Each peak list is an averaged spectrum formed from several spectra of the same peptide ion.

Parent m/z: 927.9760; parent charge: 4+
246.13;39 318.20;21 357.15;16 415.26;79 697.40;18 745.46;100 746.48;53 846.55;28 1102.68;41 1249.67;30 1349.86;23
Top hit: AMIQSTLTTNPTLSLAETIVC(cam)NTFQEVESVALAR
Match probability: 0.60
Peak identities: y2 (246.13), y7 or b7 (745.46), b8 (846.55), y12 (1349.86)

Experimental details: Source organism: Zea mays. The experiment used HCD for fragmentation. Expect fragment mass errors of up to 0.5 m/z.